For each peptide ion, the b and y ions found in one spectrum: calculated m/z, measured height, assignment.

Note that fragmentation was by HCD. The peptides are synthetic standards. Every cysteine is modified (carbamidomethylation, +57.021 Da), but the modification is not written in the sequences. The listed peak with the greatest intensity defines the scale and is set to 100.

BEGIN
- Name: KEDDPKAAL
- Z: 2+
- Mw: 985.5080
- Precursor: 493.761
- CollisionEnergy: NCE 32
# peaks
132.102   25 y1
203.139   29 y2
258.145   6 b2
274.176   4 y3
357.177   7 b6²⁺
373.172   13 b3
392.695   17 b7²⁺
402.271   4 y4
428.214   25 b8²⁺
488.199   100 b4
499.324   83 y5
585.251   13 b5
614.351   4 y6
713.346   20 b6
729.378   10 y7
784.384   17 b7
855.421   5 b8
858.420   18 y8
END

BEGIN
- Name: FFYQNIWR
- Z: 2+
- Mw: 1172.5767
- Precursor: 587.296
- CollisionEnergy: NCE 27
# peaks
175.119   7 y1
295.144   34 b2
361.198   15 y2
440.227   12 y6²⁺
458.207   3 b3
474.282   6 y3
513.761   4 y7²⁺
588.325   27 y4
716.384   35 y5
813.393   1 b6
879.447   100 y6
1026.516   13 y7
END

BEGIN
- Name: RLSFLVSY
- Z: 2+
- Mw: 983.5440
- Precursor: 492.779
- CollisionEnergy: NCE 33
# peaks
182.081   87 y1
269.113   84 y2
309.192   2 b5²⁺
357.224   3 b3
368.182   2 y3
402.242   3 b7²⁺
504.293   32 b4
617.377   100 b5
716.445   97 b6
803.477   31 b7
END

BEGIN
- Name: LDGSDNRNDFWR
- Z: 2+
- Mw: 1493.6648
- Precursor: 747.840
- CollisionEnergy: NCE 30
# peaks
175.119   10 y1
229.118   1 b2
361.198   2 y2
504.244   38 y7²⁺
508.267   22 y3
633.784   100 y10²⁺
691.298   2 y11²⁺
737.337   3 y5
987.413   17 b9
1134.481   4 b10
1320.560   3 b11
END

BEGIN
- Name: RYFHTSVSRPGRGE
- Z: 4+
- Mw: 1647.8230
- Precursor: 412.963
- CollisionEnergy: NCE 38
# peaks
148.060   3 y1
205.082   5 y2
258.132   8 y5²⁺
302.653   14 b4²⁺
320.172   46 b2
336.183   2 y6²⁺
353.177   7 b5²⁺
361.183   3 y3
379.699   12 y7²⁺
394.871   3 y11³⁺
396.693   3 b6²⁺
418.204   12 y4
429.233   19 y8²⁺
467.240   100 b3
472.749   61 y9²⁺
501.264   12 b13³⁺
515.257   68 y5
523.273   61 y10²⁺
591.802   6 y11²⁺
604.299   9 b4
665.337   1 y12²⁺
END

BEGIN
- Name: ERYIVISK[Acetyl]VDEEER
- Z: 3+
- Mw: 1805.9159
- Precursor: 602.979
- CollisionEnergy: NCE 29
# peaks
175.119   7 y1
286.151   2 b2
304.162   11 y2
331.187   2 b5²⁺
387.729   1 b6²⁺
388.675   3 y6²⁺
433.204   9 y3
449.214   2 b3
473.727   7 y7²⁺
516.298   2 b8²⁺
517.243   7 y8²⁺
562.247   18 y4
562.298   7 b4
573.786   2 y9²⁺
661.367   57 b5
677.274   100 y5
774.451   44 b6
776.342   71 y6
861.483   14 b7
946.448   14 y7
1031.588   23 b8
1033.480   31 y8
1130.657   1 b9
1146.564   5 y9
END

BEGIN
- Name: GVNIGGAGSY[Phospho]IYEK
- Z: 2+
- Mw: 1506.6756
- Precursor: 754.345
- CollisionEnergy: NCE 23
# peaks
147.113   5 y1
157.097   6 b2
271.140   64 b3
276.155   2 y2
384.224   21 b4
439.219   8 y3
441.246   10 b5
498.267   3 b6
569.304   11 b7
619.279   10 y11²⁺
676.300   16 y12²⁺
795.332   4 y5
882.365   7 y6
939.386   42 y7
1010.423   12 y8
1067.444   34 y9
1069.471   5 b11
1124.466   100 y10
1237.550   13 y11
1351.593   2 y12
1361.577   1 b13
END

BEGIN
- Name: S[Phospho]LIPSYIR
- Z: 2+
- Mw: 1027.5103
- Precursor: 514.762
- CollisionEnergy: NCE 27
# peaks
175.119   1 y1
281.090   8 b2
318.179   16 y5²⁺
374.721   3 y6²⁺
394.174   15 b3
538.298   2 y4
635.351   100 y5
748.435   4 y6
END

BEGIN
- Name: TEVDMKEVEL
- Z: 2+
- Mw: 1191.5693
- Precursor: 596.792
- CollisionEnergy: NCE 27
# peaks
132.102   19 y1
231.098   100 b2
261.145   5 y2
330.166   7 b3
445.193   6 b4
531.245   2 b9²⁺
576.233   4 b5
617.350   7 y5
704.328   3 b6
748.391   14 y6
833.371   14 b7
863.418   34 y7
932.439   20 b8
962.486   57 y8
1061.482   17 b9
1091.529   4 y9
END

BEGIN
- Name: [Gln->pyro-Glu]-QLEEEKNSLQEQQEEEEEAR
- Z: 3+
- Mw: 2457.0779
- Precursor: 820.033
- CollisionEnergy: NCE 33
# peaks
175.119   32 y1
225.123   19 b2
246.156   58 y2
354.166   19 b3
375.199   24 y3
471.214   11 b8²⁺
483.209   26 b4
504.241   38 y4
612.251   18 b5
633.284   57 y5
762.326   67 y6
784.365   9 b13²⁺
854.389   20 b7
891.369   100 y7
941.421   46 b8
1019.428   66 y8
1054.505   19 b9
1147.486   33 y9
1182.564   11 b10
1276.529   40 y10
1404.587   12 y11
END

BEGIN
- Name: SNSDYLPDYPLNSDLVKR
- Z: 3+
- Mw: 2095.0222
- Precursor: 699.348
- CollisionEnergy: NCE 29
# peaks
175.119   6 y1
202.082   29 b2
289.114   5 b3
303.214   3 y2
402.282   2 y3
404.141   7 b4
416.238   1 y7²⁺
515.366   5 y4
521.306   22 y9²⁺
567.205   5 b5
602.838   29 y10²⁺
630.393   2 y5
660.351   4 y11²⁺
680.289   4 b6
708.878   100 y12²⁺
717.425   7 y6
765.420   22 y13²⁺
831.468   11 y7
846.951   4 y14²⁺
904.465   2 y15²⁺
944.552   6 y8
947.981   6 y16²⁺
1041.605   34 y9
1204.668   5 y10
1319.695   3 y11
1416.748   12 y12
END

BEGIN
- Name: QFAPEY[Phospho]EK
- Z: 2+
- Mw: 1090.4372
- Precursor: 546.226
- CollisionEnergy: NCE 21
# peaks
147.113   2 y1
276.134   13 b2
347.171   12 b3
373.144   100 y5²⁺
408.662   23 y6²⁺
519.185   6 y3
648.228   4 y4
745.280   71 y5
816.318   27 y6
963.386   2 y7
END

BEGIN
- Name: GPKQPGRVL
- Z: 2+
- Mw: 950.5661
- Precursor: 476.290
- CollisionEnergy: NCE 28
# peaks
155.081   10 b2
283.176   17 b3
361.209   3 b7²⁺
399.253   8 y7²⁺
410.743   4 b8²⁺
411.235   38 b4
444.293   2 y4
447.780   6 y8²⁺
541.346   100 y5
669.404   33 y6
797.499   10 y7
END

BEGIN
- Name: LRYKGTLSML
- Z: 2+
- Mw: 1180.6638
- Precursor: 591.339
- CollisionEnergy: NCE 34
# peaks
132.102   100 y1
263.142   62 y2
270.192   16 b2
416.756   21 b7²⁺
460.272   44 b8²⁺
525.792   37 b9²⁺
534.797   37 y9²⁺
561.351   31 b4
719.420   31 b6
832.504   72 b7
919.536   95 b8
1050.576   37 b9
END